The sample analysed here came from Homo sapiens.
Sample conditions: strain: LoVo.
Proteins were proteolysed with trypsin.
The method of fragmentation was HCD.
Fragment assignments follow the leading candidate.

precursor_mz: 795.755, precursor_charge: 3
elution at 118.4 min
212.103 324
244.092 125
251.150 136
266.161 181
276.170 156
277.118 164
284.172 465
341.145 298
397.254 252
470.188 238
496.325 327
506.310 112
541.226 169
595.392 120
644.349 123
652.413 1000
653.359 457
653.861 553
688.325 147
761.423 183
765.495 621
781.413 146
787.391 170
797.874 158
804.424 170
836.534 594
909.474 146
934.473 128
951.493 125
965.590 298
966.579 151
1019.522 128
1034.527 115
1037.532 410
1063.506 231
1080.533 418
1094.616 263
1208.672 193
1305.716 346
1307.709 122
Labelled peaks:
284.172	y2+
397.254	y3+
496.325	y4+
595.392	y5+
652.413	y6+
765.495	y7+
836.534	y8+
1094.616	y10+
1208.672	y11+
1305.716	y12+
653.359	y12++
804.424	b6+
951.493	b7+
1080.533	b8+
266.161	y2-H2O+
644.349	y12-H2O++
688.325	b5-NH3+
787.391	b6-NH3+
934.473	b7-NH3+
1063.506	b8-NH3+
212.103	int PN
244.092	int NE
251.150	int LH
277.118	int FE
341.145	int EPN
470.188	int EPNE
541.226	int PNEEA
653.861	y12++ isotope
Assignment: [+43.0058]-FKEEKVFEPNEEALGVVLHK, 0.99
Mods: carbamylation on the N-terminus; Molecular formula: C109H169N27O33; Protein: Mitochondrial import inner membrane translocase subunit TIM44 (TIMM44, O43615); Protein positions: 218-237; Organism: Homo sapiens; Precursor neutral mass: 2384.243 Da